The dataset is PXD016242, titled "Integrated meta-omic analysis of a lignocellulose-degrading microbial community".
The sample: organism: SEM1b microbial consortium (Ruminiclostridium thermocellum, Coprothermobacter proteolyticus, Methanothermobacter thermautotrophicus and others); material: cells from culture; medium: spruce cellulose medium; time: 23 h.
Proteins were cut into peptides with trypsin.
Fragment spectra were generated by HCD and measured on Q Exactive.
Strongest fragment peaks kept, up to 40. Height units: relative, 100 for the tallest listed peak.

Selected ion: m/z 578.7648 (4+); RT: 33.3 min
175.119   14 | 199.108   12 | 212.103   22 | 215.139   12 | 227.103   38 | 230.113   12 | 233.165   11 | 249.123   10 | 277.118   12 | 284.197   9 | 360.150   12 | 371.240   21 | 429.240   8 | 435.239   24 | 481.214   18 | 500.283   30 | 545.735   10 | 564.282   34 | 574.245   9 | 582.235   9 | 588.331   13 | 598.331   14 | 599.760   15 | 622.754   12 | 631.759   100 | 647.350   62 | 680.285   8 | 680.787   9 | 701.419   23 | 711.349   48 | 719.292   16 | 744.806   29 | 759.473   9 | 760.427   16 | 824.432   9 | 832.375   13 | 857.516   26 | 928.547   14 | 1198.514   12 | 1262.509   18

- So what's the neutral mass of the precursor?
  Mass (neutral) 2311.030 Da, computed as (m/z − 1.00728) × 4.

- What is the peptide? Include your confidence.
  M(ox)RYDHIEEGDPEIFELM(ox)R
Confidence: 99%

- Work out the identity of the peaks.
  y1	175.119
internal PE-28	199.108
internal PE	227.103
internal FE-28	249.123
internal FE	277.118
b5^2	360.150
y3-64	371.240
y3	435.239
b7^2	481.214
y4-64	500.283
b8^2	545.735
y4	564.282
b9^2	574.245
b4	582.235
b10-18^2	622.754
b10^2	631.759
y5-64	647.350
b11^2	680.285
b11^2 iso1	680.787
y5	711.349
b5	719.292
b12^2	744.806
y6	824.432
b6	832.375
b10-64	1198.514
b10	1262.509

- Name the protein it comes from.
  Serine hydroxymethyltransferase (glyA, B5Y8G6, Coprothermobacter proteolyticus), residues 1 to 18.